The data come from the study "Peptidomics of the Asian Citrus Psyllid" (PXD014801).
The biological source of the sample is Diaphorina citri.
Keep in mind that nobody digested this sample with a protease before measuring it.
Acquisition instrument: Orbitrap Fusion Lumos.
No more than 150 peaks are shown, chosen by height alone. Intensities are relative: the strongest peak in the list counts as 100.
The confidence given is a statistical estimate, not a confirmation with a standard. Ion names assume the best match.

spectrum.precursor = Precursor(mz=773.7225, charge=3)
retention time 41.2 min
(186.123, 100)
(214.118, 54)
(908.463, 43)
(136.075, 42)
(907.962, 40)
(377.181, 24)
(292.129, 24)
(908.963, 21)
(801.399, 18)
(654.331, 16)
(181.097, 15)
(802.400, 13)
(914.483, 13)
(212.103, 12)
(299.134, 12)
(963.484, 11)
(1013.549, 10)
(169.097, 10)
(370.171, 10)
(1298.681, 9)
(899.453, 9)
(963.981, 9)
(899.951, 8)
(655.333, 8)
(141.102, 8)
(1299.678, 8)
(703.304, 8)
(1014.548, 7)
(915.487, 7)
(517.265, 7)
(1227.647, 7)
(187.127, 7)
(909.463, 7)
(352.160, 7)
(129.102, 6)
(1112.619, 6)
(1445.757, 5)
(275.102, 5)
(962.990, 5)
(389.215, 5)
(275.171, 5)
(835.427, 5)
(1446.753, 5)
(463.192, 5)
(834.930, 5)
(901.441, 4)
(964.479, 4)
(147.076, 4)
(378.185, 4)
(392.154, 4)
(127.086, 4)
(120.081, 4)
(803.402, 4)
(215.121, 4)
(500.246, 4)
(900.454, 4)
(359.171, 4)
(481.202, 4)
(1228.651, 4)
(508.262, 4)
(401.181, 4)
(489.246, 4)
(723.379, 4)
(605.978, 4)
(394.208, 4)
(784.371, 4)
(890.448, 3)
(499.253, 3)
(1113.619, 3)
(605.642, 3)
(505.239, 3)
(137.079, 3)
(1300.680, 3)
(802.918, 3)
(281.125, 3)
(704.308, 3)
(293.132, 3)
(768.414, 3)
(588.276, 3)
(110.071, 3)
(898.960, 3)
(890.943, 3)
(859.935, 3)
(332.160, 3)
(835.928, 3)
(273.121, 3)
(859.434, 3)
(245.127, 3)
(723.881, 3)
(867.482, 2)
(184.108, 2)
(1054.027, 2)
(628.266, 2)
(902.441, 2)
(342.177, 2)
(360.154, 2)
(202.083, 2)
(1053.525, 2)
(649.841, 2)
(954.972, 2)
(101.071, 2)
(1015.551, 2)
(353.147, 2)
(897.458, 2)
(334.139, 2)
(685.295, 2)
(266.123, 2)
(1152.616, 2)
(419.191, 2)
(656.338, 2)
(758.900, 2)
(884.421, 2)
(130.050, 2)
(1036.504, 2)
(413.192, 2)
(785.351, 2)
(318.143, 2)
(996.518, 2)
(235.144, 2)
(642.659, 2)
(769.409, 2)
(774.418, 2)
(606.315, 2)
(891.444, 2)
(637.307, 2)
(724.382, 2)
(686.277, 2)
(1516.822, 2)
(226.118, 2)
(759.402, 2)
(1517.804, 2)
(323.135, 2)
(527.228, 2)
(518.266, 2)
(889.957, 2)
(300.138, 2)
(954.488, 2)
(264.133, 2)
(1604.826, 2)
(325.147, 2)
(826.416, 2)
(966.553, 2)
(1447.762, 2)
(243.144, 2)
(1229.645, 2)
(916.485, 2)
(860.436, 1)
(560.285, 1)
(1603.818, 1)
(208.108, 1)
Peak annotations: 147.076 (y(1)), 275.171 (y(2)), 389.215 (y(3)), 654.331 (y(5)), 801.399 (y(6)), 914.483 (y(7)), 1013.549 (y(8)), 1112.619 (y(9)), 1227.647 (y(10)), 1298.681 (y(11)), 649.841 (y(11)(2+)), 1445.757 (y(12)), 723.379 (y(12)(2+)), 758.900 (y(13)(2+)), 1603.818 (y(14)), 859.434 (y(15)(2+)), 907.962 (y(16)(2+)), 1053.525 (y(18)(2+)), 214.118 (b(2)), 377.181 (b(3)), 505.239 (b(4)), 130.050 (y(1)-17), 500.246 (y(4)-17), 637.307 (y(5)-17), 784.371 (y(6)-17), 897.458 (y(7)-17), 996.518 (y(8)-17), 898.960 (y(16)-18(2+)), 899.453 (y(16)-17(2+)), 962.990 (y(17)-18(2+)), 963.484 (y(17)-17(2+)), 359.171 (b(3)-18), 360.154 (b(3)-17), 785.351 (b(7)-18), 186.123 (a(2)), 184.108 (int(PN-28)), 202.083 (int(NS)), 212.103 (int(PN)), 226.118 (int(QP)), 243.144 (int(NK)), 264.133 (int(YQ-28)), 266.123 (int(HQ)), 273.121 (int(NSA)), 281.125 (int(PNS-18)), 292.129 (int(YQ)), 299.134 (int(PNS)), 334.139 (int(FAD)), 370.171 (int(PNSA)), 413.192 (int(FHQ)), 508.262 (int(HQNK)), 588.276 (int(PNSAFA)), 101.071 (Imm-Q), 110.071 (Imm-H), 120.081 (Imm-F), 136.075 (Imm-Y), 137.079 (Imm-Y+i), 187.127 (a(2)+i), 215.121 (b(2)+i), 293.132 (int(YQ)+i), 300.138 (int(PNS)+i), 378.185 (b(3)+i), 655.333 (y(5)+i), 656.338 (y(5)+2i), 723.881 (y(12)(2+)+i), 724.382 (y(12)(2+)+2i), 759.402 (y(13)(2+)+i), 802.400 (y(6)+i), 803.402 (y(6)+2i), 859.935 (y(15)(2+)+i), 860.436 (y(15)(2+)+2i), 899.951 (y(16)-17(2+)+i), 900.454 (y(16)-17(2+)+2i), 908.463 (y(16)(2+)+i), 908.963 (y(16)(2+)+2i), 909.463 (y(16)(2+)+3i), 915.487 (y(7)+i), 916.485 (y(7)+2i), 963.981 (y(17)-17(2+)+i), 964.479 (y(17)-17(2+)+2i), 1014.548 (y(8)+i), 1015.551 (y(8)+2i), 1054.027 (y(18)(2+)+i), 1113.619 (y(9)+i), 1228.651 (y(10)+i), 1229.645 (y(10)+2i), 1299.678 (y(11)+i), 1300.680 (y(11)+2i), 1446.753 (y(12)+i), 1447.762 (y(12)+2i), 1604.826 (y(14)+i)
Candidates: {"NVYQPNSAFADVVIFHQNKQ": "confident"}
Calculated monoisotopic mass: 2318.1444 Da
Precursor error: +0.6 ppm
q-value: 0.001
Observed mass: 2318.146 Da
Residues whose order the peaks leave open: N1-V2, H16-Q17